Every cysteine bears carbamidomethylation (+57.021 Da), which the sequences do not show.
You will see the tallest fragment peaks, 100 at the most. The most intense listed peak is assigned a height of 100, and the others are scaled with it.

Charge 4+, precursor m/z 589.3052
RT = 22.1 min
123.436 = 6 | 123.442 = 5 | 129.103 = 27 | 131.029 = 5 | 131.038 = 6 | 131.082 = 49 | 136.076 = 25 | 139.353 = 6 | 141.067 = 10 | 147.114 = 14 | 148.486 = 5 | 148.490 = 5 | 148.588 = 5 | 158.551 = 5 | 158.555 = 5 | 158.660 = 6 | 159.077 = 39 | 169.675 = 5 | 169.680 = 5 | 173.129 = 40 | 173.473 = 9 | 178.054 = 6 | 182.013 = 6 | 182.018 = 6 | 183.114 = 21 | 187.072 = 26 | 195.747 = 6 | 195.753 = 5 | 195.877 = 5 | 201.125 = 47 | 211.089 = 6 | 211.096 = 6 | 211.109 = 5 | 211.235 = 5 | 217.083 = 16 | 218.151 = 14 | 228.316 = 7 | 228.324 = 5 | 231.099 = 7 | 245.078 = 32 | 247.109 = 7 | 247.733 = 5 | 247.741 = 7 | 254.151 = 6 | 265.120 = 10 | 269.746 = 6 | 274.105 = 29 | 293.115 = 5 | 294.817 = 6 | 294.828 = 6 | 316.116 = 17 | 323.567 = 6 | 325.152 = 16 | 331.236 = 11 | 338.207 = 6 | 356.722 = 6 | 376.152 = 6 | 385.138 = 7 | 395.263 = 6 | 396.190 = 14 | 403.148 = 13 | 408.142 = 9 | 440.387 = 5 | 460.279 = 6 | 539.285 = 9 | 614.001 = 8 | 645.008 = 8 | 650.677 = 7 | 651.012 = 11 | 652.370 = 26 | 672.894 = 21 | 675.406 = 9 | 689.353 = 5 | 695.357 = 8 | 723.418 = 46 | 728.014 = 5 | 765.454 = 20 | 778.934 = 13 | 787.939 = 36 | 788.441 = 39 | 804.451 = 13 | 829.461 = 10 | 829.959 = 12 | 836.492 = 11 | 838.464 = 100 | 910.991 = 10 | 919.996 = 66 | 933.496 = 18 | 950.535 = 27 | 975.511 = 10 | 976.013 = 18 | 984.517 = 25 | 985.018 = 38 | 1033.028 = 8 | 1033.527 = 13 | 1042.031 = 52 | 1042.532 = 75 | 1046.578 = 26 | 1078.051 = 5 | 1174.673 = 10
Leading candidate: ISADEYTETGLKLEESKEIAK [almost certain]
Chemical formula: C102H168N24O39
Mass error: +0.7 ppm
Intensity explained: 74%
Backbone bonds with an ion: 17 of 20
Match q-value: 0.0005
Observed mass: 2353.192 Da
Residues whose order the peaks leave open: I1-S2, G10-L11, S16-K17
Annotation: y1-H2O at 129.10 | int. SA-CO at 131.08 | immonium Y at 136.08 | int. SA-H2O at 141.07 | y1 at 147.11 | int. SA at 159.08 | a2 at 173.13 | b2-H2O at 183.11 | int. AD at 187.07 | b2 at 201.13 | int. ES at 217.08 | y2 at 218.15 | int. TE at 231.10 | int. DE at 245.08 | int. YT-H2O at 247.11 | b3-H2O at 254.15 | int. YT at 265.12 | int. SAD at 274.11 | int. EY at 293.12 | int. ADE at 316.12 | y3 at 331.24 | y6++ at 338.21 | int. SADE at 403.15 | int. DEY at 408.14 | y4 at 460.28 | y12++ at 672.89 | y6 at 675.41 | y13++ at 723.42 | y14-H2O++ at 778.93 | y14++ at 787.94 | y14++ isotope at 788.44 | y7 at 804.45 | y15-H2O++ at 829.46 | y15-H2O++ isotope at 829.96 | y15++ at 838.46 | y16-H2O++ at 910.99 | y16++ at 920.00 | y8 at 933.50 | y17-H2O++ at 975.51 | y17-NH3++ at 976.01 | y17++ at 984.52 | y17++ isotope at 985.02 | y18-H2O++ at 1033.03 | y18-NH3++ at 1033.53 | y18++ at 1042.03 | y18++ isotope at 1042.53 | y9 at 1046.58 | y10 at 1174.67

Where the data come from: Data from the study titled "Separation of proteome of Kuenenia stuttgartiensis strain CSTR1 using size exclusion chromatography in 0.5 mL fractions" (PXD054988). Sample from Candidatus Kuenenia stuttgartensis. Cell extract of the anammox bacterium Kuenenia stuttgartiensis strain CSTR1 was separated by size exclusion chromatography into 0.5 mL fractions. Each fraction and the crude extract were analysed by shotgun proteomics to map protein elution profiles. Proteins were digested with trypsin. Data were collected with HCD fragmentation on Orbitrap Fusion.